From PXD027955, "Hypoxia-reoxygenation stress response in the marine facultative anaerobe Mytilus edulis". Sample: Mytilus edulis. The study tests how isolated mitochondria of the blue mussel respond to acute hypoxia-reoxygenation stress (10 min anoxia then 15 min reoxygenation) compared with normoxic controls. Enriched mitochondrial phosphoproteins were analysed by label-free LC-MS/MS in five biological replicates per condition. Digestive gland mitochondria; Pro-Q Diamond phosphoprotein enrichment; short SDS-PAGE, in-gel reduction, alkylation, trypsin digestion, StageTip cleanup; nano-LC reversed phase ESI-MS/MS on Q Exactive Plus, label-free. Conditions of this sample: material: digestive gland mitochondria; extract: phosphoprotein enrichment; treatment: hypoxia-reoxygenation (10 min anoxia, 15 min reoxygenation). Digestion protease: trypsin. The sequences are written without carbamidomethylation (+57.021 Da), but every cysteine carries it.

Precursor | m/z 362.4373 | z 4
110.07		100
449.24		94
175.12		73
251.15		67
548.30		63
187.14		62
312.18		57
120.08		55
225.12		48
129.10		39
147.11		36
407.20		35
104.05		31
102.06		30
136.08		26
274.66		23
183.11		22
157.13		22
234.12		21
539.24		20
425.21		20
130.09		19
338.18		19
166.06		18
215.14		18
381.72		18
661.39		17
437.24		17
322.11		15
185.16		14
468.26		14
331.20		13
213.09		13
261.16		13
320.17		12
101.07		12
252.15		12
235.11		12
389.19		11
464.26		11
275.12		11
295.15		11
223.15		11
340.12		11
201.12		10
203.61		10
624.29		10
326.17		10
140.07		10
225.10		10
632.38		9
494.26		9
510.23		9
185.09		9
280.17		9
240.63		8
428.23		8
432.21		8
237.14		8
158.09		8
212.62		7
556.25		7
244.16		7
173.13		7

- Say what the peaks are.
  y1 +R 175.12
y2 +H 312.18
y3 +H 449.24
y3^2 225.12
y4 +V 548.30
y4^2 274.66
y5 +L 661.39
y5^2 331.20
y6^2 +T 381.72
b2 +LH 251.15
b3 +S 338.18
b4 +S 425.21
b5 +M 556.25
y1-17 158.09
y2-17 295.15
y3-17 432.21
y7-18^2 437.24
b3-18 320.17
b4-18 407.20
a2 223.15
int. TL-28 187.14
int. TL 215.14
int. HS 225.10
int. VH 237.14
int. HH 275.12
E immonium 102.06
M immonium 104.05
H immonium 110.07

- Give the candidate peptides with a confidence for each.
  LHSSMETLVHHR, firm, 99%

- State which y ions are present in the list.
  y1, y2, y3, y4, y5 and y6.